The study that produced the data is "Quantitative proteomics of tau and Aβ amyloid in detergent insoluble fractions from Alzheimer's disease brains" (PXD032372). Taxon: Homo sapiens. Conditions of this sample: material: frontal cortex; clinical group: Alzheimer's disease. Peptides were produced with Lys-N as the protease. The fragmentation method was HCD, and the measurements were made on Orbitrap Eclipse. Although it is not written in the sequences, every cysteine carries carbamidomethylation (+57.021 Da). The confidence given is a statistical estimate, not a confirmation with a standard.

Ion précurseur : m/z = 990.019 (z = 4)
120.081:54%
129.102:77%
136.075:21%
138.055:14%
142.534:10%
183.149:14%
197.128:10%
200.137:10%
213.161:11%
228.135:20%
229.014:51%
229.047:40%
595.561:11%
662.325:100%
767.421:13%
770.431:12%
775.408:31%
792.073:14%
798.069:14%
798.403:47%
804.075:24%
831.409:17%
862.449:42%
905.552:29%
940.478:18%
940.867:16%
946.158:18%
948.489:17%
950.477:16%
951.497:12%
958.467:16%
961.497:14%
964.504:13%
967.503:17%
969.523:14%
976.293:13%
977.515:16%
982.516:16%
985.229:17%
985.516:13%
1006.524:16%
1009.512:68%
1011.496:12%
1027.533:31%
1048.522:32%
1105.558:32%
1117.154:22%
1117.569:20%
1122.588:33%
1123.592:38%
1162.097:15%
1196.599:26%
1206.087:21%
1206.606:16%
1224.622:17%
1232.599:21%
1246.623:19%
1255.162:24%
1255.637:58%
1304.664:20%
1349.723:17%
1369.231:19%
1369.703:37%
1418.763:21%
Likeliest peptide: KPLFGPGYTGIRNLGNSCYLNSVVQVLFSIPDFQR, 90%
Molecular formula: C181H278N48O50S; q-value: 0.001; Protein's organism: Homo sapiens; Measured neutral mass: 3956.047 Da; Residues whose order the peaks leave open: K1-T9, G10-Y19, L20-N21, Q25-V26, P31-R35
Fragment ions: y5 = 662.325, y8 = 1009.512, imm F = 120.081, y7 = 862.449, y9+i = 1123.592, y9 = 1122.588, b19^2 = 1048.522, y9-NH3 = 1105.558, y6 = 775.408, b22-H2O^2 = 1196.599, b22^3 = 804.075, imm Y = 136.075, b24^2 = 1304.664, b23-NH3^2 = 1246.623, y11 = 1349.723, b18-NH3^2 = 958.467, b21^2 = 1162.097, b9 = 961.497, precursor-H2O^4 = 985.516